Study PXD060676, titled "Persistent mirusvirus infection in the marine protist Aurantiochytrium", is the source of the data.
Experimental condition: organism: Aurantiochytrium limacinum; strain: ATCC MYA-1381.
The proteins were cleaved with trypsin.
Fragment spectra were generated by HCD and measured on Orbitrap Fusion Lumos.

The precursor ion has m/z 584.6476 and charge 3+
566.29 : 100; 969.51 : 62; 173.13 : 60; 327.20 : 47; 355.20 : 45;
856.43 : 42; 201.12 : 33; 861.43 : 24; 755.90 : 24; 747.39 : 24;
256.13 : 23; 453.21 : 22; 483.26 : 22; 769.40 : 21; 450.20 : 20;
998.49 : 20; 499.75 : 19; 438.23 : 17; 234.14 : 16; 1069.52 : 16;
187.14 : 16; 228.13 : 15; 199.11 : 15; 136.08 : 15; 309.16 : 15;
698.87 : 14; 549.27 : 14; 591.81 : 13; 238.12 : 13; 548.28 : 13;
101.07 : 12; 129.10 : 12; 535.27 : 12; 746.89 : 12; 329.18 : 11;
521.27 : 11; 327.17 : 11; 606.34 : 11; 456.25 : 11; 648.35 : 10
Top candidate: GAINTLIAHGDDLVQSK (almost certain)
Modifications: none; Elemental formula: C75H126N22O26; Calculated mass: 1750.9214 Da; Mass error: -0.2 ppm; Matched intensity: 28%; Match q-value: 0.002; Precursor neutral mass: 1750.921 Da; Residues whose order the peaks leave open: G1-I3, G10-Q15, S16-K17
Ions assigned: a2 at 101.07, y1-H2O at 129.10, y2 at 234.14, int. INT at 329.18, int. DLVQ at 456.25, y9^2 at 499.75, y10^2 at 535.27, y11^2 at 591.81, y12^2 at 648.35, y13^2 at 698.87, y14-H2O^2 at 746.89, y14-NH3^2 at 747.39, y14^2 at 755.90, y8 at 861.43, y9 at 998.49, y10 at 1069.52